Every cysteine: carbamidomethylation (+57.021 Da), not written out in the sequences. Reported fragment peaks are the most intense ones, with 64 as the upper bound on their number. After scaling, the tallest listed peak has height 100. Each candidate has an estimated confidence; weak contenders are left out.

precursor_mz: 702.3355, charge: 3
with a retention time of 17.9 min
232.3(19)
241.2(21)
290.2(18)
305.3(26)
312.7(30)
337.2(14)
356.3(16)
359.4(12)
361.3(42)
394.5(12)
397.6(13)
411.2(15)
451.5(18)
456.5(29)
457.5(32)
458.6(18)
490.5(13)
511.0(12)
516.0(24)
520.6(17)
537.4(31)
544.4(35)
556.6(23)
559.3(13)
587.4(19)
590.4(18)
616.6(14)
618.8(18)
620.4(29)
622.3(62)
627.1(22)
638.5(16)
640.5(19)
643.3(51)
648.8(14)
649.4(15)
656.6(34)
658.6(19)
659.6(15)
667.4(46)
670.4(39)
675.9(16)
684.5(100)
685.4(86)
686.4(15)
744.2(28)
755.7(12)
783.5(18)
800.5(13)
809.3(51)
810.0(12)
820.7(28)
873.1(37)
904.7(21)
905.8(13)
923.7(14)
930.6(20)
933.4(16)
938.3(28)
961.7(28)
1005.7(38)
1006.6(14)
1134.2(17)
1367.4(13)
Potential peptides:
* ACEQMIEALELDHNLYR | 95%
Formula: C89H141N25O30S2
Error: +6.1 ppm
Cleavages seen: 6 of 16
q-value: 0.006
Fragment annotation: y7 930.6, y10++ 622.3, y13++ 809.3, y14++ 873.1, b3 361.3, b5 620.4, b8 933.4, y5-H2O 684.5

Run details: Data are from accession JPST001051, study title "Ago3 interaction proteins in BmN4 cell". The sample under study is from Bombyx mori. Conditions of this sample: strain: BmN4; material: cell lysate; extract: anti-Ago3 immunoprecipitate. Enzymatic digestion was performed using trypsin. Spectra from LTQ Orbitrap Velos, fragmentation method CID. The fragment scans are low resolution (about ±0.5 m/z).